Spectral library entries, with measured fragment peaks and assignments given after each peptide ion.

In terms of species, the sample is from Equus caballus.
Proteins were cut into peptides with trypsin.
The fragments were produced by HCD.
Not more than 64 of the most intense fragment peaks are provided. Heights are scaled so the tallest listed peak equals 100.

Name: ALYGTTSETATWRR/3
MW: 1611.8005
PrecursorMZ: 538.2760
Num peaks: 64
143.1181 4
147.1128 11
155.0815 4
157.1084 4 y1-H2O
157.1336 99 a2
158.0928 5 y1-NH3
159.0774 4 internal GT
159.0918 9 imm. W
159.1127 4
167.0820 4
169.0970 8
171.0765 12 internal TS-H2O
173.1288 9
175.1191 67 y1
181.0603 4
185.0923 12
185.1284 21 b2
187.1440 24
189.0877 7 internal TS
193.0973 4 internal YG-CO
199.0720 4
199.1810 9
212.1034 7
215.1395 11
221.0920 19 internal YG
223.1081 4
226.1189 5
242.1138 8
244.1650 8
249.1601 14
300.1180 4
301.0622 6
304.1303 4
395.7195 14 y6²⁺
441.2429 4
460.2406 4 y7²⁺
503.7578 11 y8²⁺
554.2790 16 y9²⁺
569.8011 18
595.7981 4 y10-H2O²⁺
601.3203 12 y4-NH3
604.8088 18 y10²⁺
611.3054 8
624.3112 17 y11-H2O²⁺
627.3150 8
633.3162 80 y11²⁺
634.3286 21
670.8312 7
672.3588 12 y5-NH3
689.3811 4 y5
692.8398 10
699.3409 8
705.8398 17 y12-H2O²⁺
714.8468 100 y12²⁺
773.4080 17 y6-NH3
790.4271 9 y6
851.4108 4
863.4695 4
902.4512 12 y7-NH3
989.4824 16 y8-NH3
1090.5226 10 y9-NH3
1109.5386 4
1254.5840 4
1272.5996 4
Probability: 0.99